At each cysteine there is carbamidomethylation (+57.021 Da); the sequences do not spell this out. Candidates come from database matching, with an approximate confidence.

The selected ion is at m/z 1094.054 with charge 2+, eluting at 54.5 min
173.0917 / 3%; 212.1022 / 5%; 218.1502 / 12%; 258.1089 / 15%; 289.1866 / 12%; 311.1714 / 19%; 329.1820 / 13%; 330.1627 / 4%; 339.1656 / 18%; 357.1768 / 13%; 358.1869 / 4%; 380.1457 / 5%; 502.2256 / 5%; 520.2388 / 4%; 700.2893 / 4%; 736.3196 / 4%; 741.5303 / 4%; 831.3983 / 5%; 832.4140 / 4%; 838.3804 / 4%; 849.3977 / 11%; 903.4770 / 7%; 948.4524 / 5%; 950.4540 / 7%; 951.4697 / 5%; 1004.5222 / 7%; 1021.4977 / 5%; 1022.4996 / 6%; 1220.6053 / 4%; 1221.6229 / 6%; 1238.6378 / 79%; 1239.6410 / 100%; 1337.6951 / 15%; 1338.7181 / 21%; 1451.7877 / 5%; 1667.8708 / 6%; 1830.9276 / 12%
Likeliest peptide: EAGVYSEIVPHTASAQEIASK (55%) / EAGVYSEIVPHTATAEEIAAK via the M+1 peak (35%)
Neutral mass: 2186.093 Da
Explained peaks (top candidate): {"a2": 173.0917, "b3": 258.1089, "a4": 329.1820, "b4-H2O": 339.1656, "b4": 357.1768, "internal-YSE": 380.1457, "b5-H2O": 502.2256, "b5": 520.2388, "b7": 736.3196, "b8-H2O": 831.3983, "b8": 849.3977, "b9": 948.4524, "y12-H2O": 1221.6229, "y12": 1239.6410, "y13": 1338.7181, "y14": 1451.7877, "y16": 1667.8708, "y17": 1830.9276}

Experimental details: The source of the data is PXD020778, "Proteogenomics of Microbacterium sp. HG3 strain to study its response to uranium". Species sampled: Microbacterium sp. Experimental condition: strain: HG3. Digest: trypsin. Data were collected on Q Exactive HF.